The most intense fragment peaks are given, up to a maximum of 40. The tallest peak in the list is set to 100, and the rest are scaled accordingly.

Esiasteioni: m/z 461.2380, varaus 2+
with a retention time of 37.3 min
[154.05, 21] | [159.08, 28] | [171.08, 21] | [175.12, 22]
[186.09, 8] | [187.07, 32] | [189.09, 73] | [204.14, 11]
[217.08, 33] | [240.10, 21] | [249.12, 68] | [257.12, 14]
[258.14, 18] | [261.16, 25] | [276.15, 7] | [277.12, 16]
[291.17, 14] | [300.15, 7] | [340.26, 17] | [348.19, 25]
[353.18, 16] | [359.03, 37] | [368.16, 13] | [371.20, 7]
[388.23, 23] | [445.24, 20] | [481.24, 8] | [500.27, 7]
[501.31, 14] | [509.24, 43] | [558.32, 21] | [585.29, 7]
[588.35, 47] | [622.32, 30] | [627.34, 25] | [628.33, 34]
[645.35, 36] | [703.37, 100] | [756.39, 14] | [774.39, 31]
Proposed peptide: DALIAM(+15.99)SGK (very strong)
Modifications: oxidation on M6 | Chemical formula: C38H68N10O14S | Intensity explained: 20% | Bond coverage: 5 of 8 | Taxon: Pseudomonas aeruginosa | Measured neutral mass: 920.461 Da
Annotated peaks: a2 at 159.08 | b2 at 187.07 | y2 at 204.14 | y3 at 291.17 | b3 at 300.15 | y5-64 at 445.24 | y5 at 509.24 | y6-64 at 558.32 | y6 at 622.32

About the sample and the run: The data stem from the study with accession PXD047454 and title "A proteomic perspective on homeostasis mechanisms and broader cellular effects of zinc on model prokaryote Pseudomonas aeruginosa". The sample material stems from Pseudomonas aeruginosa PAO1. Recorded for this sample: material: cells; medium: M9 minimal medium; time: 16 h (mid-log phase). The peptides result from digestion with trypsin. The mass spectrometer used for acquisition was Q Exactive.